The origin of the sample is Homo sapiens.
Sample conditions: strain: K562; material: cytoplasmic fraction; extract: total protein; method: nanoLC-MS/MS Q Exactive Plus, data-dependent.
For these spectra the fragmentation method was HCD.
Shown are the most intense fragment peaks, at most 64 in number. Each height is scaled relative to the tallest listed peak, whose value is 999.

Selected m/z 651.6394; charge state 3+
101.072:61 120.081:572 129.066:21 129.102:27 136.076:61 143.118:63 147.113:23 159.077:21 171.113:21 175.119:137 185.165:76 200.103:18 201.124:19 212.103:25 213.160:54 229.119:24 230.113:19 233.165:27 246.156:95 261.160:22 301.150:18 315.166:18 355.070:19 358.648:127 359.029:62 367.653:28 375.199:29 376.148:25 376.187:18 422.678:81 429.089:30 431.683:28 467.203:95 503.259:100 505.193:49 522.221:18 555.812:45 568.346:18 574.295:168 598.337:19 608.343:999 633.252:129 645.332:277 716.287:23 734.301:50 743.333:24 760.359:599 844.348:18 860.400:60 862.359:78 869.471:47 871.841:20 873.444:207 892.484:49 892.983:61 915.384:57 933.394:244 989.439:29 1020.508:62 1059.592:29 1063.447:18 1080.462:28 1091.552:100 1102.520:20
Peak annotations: 175.12 y1 +R | 246.16 y2 +A | 375.20 y3 +E | 503.26 y4 +Q | 574.30 y5 +A | 645.33 y6 +A | 760.36 y7 +D | 873.44 y8 +I | 1020.51 y9 +F | 1091.55 y10 +A | 376.15 b3 +PYD | 505.19 b4 +E | 633.25 b5 +Q | 734.30 b6 +T | 862.36 b7 +Q | 933.39 b8 +A | 1080.46 b9 +F | 743.33 y7-NH3 | 716.29 b6-H2O | 844.35 b7-H2O | 915.38 b8-H2O | 1063.45 b9-NH3 | 200.10 int(QA) | 201.12 int(ID-CO) | 212.10 int(QT-H2O) | 229.12 int(ID) | 230.11 int(QT) | 233.17 int(FI-CO) | 261.16 int(FI) | 301.15 int(TQA) | 376.19 int(FID) | 101.07 imm. Q | 120.08 imm. F | 136.08 imm. Y
Best hit: PYDEQTQAFIDAAQEAR
Assignment confidence: 99%
Other possibilities: none found
Modified residues: none
Error: +2.7 ppm
Protein match: Glucosidase 2 subunit beta (PRKCSH, P14314)
Location: 358-374
Residues the ladder does not order: P1-D3